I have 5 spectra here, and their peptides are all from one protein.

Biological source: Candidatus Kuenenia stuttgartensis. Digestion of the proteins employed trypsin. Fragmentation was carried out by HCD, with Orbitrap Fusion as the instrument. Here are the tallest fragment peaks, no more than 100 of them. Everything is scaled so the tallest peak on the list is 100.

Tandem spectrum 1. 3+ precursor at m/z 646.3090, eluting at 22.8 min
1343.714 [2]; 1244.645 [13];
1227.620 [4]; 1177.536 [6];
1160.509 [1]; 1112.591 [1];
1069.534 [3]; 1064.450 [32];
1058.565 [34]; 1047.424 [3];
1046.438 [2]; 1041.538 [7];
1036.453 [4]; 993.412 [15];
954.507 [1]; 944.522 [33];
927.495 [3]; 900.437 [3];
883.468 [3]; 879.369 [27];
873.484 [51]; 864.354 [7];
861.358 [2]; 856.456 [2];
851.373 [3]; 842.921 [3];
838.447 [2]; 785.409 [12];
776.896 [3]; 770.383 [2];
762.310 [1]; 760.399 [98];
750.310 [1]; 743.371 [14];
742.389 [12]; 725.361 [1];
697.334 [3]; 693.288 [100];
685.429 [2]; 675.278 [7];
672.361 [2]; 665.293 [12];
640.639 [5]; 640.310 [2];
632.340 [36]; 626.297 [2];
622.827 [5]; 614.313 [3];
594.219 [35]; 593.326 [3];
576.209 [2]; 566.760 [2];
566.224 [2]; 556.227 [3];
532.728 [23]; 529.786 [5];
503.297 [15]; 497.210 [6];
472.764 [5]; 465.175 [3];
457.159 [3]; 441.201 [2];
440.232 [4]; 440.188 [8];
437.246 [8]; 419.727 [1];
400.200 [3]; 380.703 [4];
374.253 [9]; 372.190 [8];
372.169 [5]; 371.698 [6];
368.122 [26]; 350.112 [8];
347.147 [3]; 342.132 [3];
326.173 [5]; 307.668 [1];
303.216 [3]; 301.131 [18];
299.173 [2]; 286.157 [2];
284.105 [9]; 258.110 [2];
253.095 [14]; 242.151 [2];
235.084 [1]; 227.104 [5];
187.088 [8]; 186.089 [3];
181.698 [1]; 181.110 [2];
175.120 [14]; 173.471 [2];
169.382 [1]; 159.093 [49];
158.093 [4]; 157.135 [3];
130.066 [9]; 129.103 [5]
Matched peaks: 158.093 y1-NH3, 159.093 W immonium, 175.120 y1, 186.089 internal NA, 227.104 internal PE, 235.084 b2-H2O, 242.151 internal IQ, 253.095 b2, 258.110 internal QE, 286.157 internal VW, 299.173 internal NAI, 301.131 internal WN, 303.216 y2, 307.668 y5-H2O 2+, 326.173 internal PEV, 342.132 internal DPE, 347.147 b6 2+, 350.112 b3-H2O, 368.122 b3, 371.698 y6-H2O 2+, 372.169 internal WNA, 372.190 y6-NH3 2+, 374.253 y3, 380.703 y6 2+, 400.200 internal VWN, 437.246 y7 2+, 440.188 b7 2+, 441.201 internal DPEV, 457.159 internal DDPE, 465.175 b4, 472.764 y8 2+, 497.210 b8 2+, 503.297 y4, 529.786 y9 2+, 532.728 b9 2+, 566.224 a5, 576.209 b5-H2O, 594.219 b5, 614.313 y10-NH3 2+, 622.827 y10 2+, 626.297 internal PEVWN, 632.340 y5, 640.310 p-H2O 3+, 640.639 p-NH3 3+, 665.293 a6, 672.361 y11 2+, 675.278 b6-H2O, 693.288 b6, 697.334 internal PEVWNA, 742.389 y6-H2O, 743.371 y6-NH3, 760.399 y6, 776.896 y13-NH3 2+, 785.409 y13 2+, 842.921 y14 2+, 851.373 a7, 856.456 y7-NH3, 861.358 b7-H2O, 873.484 y7, 879.369 b7, 900.437 y15 2+, 927.495 y8-NH3, 944.522 y8, 993.412 b8, 1036.453 a9, 1041.538 y9-NH3, 1046.438 b9-H2O, 1047.424 b9-NH3, 1058.565 y9, 1064.450 b9, 1160.509 b10-NH3, 1177.536 b10, 1227.620 y10-NH3, 1244.645 y10, 1343.714 y11
Putative IDs: {"HDDPEVWNAIQEEAKR": "firm, 99%"}

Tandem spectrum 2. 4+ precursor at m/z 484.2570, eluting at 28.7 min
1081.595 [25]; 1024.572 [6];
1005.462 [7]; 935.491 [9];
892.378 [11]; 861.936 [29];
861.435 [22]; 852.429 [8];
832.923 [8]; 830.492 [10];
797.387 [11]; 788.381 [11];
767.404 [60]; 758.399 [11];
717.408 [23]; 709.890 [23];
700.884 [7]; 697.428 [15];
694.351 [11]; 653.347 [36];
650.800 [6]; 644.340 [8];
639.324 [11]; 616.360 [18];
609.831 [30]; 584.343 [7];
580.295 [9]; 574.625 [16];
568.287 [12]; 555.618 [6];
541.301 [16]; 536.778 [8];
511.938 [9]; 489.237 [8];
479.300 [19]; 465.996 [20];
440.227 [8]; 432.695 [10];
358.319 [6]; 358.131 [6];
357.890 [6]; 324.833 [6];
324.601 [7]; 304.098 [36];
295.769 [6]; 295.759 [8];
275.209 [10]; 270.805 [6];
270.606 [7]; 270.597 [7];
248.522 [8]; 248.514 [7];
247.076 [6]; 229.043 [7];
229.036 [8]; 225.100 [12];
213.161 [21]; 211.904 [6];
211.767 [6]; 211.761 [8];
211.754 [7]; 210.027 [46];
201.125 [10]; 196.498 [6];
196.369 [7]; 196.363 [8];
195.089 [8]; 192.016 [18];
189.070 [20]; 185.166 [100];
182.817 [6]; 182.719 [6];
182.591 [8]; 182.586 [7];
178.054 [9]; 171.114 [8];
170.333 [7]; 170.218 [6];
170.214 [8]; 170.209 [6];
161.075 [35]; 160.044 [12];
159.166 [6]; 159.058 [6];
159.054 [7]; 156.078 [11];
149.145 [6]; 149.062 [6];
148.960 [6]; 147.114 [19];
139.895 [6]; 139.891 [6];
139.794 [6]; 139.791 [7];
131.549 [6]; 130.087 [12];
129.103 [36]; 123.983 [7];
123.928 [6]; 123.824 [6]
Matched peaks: 129.103 y1-H2O, 130.087 y1-NH3, 147.114 y1, 161.075 internal GM-CO, 171.114 internal LG, 185.166 a2, 189.070 internal GM, 195.089 internal HG, 201.125 internal LS, 213.161 b2, 225.100 internal SH, 247.076 internal MD, 275.209 y2, 304.098 internal GMD, 440.227 b13 3+, 479.300 y4, 511.938 y14 3+, 541.301 y10 2+, 555.618 y15 3+, 574.625 y16 3+, 609.831 y11 2+, 616.360 y5, 644.340 y12-H2O 2+, 653.347 y12 2+, 700.884 y13-H2O 2+, 709.890 y13 2+, 717.408 y6, 758.399 y14-H2O 2+, 767.404 y14 2+, 830.492 y7, 832.923 y15 2+, 852.429 y16-H2O 2+, 861.435 y16 2+, 861.936 y16 2+ iso1, 1024.572 y9, 1081.595 y10
Putative IDs: {"VLGMDLSHGGHLTHGFKK": "firm, 99%"}
Further peaks fit a co-eluting peptide: NLKDLLIAGAGNIH/3 at m/z 483.61, with 156.078 y1, 568.287 y6, 584.343 b5, 639.324 y7, 697.428 b6

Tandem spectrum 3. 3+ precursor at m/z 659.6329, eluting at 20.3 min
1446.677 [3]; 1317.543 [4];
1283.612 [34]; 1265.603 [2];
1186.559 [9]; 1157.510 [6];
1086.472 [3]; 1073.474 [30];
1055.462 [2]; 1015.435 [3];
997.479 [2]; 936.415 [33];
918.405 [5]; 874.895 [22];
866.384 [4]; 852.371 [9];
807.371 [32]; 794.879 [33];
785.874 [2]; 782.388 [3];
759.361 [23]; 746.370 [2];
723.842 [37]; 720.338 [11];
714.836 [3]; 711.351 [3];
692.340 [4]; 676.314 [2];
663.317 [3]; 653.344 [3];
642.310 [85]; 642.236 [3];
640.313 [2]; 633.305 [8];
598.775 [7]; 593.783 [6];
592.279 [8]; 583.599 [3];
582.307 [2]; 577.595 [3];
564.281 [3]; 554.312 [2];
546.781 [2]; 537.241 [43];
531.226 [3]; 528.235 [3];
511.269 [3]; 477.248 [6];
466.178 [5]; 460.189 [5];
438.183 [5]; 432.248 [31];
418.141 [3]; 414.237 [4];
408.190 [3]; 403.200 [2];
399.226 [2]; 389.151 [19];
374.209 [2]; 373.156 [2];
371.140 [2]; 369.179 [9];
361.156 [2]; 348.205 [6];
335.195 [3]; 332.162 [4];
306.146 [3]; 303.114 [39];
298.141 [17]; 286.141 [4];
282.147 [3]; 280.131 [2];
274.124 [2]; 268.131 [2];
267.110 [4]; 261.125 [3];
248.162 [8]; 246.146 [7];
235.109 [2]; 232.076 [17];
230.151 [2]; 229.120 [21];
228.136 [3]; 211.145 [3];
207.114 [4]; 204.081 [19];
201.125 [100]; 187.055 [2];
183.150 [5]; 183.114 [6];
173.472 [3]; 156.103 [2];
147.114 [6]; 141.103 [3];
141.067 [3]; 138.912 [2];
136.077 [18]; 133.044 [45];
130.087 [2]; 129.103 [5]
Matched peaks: 129.103 y1-H2O, 130.087 y1-NH3, 133.044 C(cam) immonium, 136.077 Y immonium, 147.114 y1, 183.150 internal PL-CO, 201.125 a2, 204.081 internal C(cam)A-CO, 207.114 internal AY-CO, 211.145 internal PL, 229.120 b2, 230.151 y2-H2O, 232.076 internal C(cam)A, 235.109 internal AY, 248.162 y2, 261.125 internal YP, 267.110 internal HE, 268.131 internal PST-H2O, 274.124 internal LC(cam), 286.141 internal PST, 303.114 internal C(cam)AA, 306.146 internal AAY, 332.162 y6 2+, 335.195 y3, 348.205 internal PLH, 361.156 a3, 371.140 b3-H2O, 374.209 internal YPL, 389.151 b3, 403.200 internal AAYP, 414.237 y4-H2O, 432.248 y4, 460.189 b4, 466.178 internal C(cam)AAY, 477.248 internal PLHE, 511.269 internal YPLH, 528.235 y10-H2O 2+, 531.226 b5, 537.241 y10 2+, 564.281 internal PLHES, 583.599 y16 3+, 592.279 y5, 593.783 y11 2+, 633.305 y12-H2O 2+, 642.310 y12 2+, 663.317 y6, 714.836 y13-H2O 2+, 720.338 y7, 723.842 y13 2+, 759.361 y14 2+, 785.874 y15-H2O 2+, 794.879 y15 2+, 807.371 y8, 866.384 y16-NH3 2+, 874.895 y16 2+, 918.405 y9-H2O, 936.415 y9, 1055.462 y10-H2O, 1073.474 y10, 1186.559 y11, 1265.603 y12-H2O, 1283.612 y12, 1446.677 y13
Putative IDs: {"DLC(cam)AAYPLHESGAC(cam)PSTK": "firm, 99%"}

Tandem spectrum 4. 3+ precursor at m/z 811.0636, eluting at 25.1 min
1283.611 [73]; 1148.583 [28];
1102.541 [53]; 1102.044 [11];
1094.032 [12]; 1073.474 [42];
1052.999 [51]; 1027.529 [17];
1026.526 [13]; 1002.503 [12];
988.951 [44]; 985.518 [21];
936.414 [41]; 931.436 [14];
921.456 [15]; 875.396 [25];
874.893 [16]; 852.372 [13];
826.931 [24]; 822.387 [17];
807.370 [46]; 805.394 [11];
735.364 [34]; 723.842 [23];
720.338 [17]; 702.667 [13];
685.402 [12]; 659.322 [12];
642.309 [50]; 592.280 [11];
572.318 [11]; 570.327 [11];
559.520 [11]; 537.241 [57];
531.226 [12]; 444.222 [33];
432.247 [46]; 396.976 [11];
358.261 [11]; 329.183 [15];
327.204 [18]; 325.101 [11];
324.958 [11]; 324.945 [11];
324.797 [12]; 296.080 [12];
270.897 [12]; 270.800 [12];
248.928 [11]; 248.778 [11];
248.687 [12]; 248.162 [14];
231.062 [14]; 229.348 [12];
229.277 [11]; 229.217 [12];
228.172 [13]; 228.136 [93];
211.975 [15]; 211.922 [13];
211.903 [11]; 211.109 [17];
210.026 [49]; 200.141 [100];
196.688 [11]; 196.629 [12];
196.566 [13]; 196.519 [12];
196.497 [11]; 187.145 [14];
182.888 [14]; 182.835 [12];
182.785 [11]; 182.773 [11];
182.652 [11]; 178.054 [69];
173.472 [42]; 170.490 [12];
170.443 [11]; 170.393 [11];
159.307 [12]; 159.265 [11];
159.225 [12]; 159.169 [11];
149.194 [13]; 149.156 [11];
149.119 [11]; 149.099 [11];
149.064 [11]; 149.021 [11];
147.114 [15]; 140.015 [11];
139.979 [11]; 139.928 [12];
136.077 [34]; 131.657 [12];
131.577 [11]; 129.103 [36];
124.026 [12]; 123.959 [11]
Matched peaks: 129.103 y1-H2O, 136.077 Y immonium, 147.114 y1, 200.141 a2, 211.109 b2-NH3, 228.136 b2, 228.172 internal VK, 248.162 y2, 327.204 b3, 432.247 y4, 537.241 y10 2+, 570.327 b5, 592.280 y5, 642.309 y12 2+, 720.338 y7, 723.842 y13 2+, 805.394 p-NH3 3+, 807.370 y8, 874.893 y16 2+, 875.396 y16 2+ iso1, 931.436 y17 2+, 936.414 y9, 985.518 b9, 988.951 y18 2+, 1052.999 y19 2+, 1073.474 y10, 1102.541 y20 2+, 1148.583 b10, 1283.611 y12
Putative IDs: {"NIVKDLC(cam)AAYPLHESGAC(cam)PSTK": "firm, 99%"}

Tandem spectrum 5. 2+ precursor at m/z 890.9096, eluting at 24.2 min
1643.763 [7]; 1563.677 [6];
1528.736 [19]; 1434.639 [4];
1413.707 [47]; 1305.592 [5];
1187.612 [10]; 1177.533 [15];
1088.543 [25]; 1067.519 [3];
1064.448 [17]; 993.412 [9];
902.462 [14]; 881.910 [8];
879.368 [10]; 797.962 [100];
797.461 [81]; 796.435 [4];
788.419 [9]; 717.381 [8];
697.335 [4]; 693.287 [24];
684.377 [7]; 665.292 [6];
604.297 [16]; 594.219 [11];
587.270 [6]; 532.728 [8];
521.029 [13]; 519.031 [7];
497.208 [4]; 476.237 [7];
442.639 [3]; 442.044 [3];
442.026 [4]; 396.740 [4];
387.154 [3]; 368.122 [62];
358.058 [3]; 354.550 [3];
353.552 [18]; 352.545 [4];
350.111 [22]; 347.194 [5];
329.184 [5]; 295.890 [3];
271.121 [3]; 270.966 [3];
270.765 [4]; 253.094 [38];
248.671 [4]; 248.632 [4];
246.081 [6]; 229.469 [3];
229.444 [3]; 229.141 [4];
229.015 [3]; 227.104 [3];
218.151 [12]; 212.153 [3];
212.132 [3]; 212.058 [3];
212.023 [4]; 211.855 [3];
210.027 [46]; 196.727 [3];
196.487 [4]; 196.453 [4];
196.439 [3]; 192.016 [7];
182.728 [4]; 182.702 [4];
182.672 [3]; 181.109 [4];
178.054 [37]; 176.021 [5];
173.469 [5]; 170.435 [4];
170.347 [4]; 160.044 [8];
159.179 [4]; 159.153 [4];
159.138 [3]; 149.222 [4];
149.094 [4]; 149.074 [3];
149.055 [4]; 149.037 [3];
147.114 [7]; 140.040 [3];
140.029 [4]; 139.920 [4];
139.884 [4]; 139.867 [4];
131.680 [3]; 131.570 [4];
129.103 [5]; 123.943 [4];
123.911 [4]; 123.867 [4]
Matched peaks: 129.103 y1-H2O, 147.114 y1, 218.151 y2, 227.104 internal PE, 253.094 b2, 329.184 y3-H2O, 347.194 y3, 350.111 b3-H2O, 368.122 b3, 387.154 internal QEE, 476.237 y4, 497.208 b8 2+, 532.728 b9 2+, 587.270 y5-NH3, 594.219 b5, 604.297 y5, 665.292 a6, 693.287 b6, 697.335 internal PEVWNA, 717.381 y6, 788.419 y7, 879.368 b7, 881.910 p-H2O 2+, 902.462 y8, 993.412 b8, 1064.448 b9, 1088.543 y9, 1177.533 b10, 1187.612 y10, 1305.592 b11, 1413.707 y12, 1434.639 b12, 1528.736 y13, 1563.677 b13, 1643.763 y14
Putative IDs: {"HDDPEVWNAIQEEAK": "firm, 99%"}

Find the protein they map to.
Serine hydroxymethyltransferase (glyA, A0A2C9CE24, Kuenenia stuttgartiensis).

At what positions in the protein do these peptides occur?
HDDPEVWNAIQEEAK (6-20), HDDPEVWNAIQEEAKR (6-21), VLGMDLSHGGHLTHGFKK (112-129), NIVKDLCAAYPLHESGACPSTK (398-419), DLCAAYPLHESGACPSTK (402-419).

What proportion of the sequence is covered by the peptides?
covered=56; length=419 residues; coverage=13%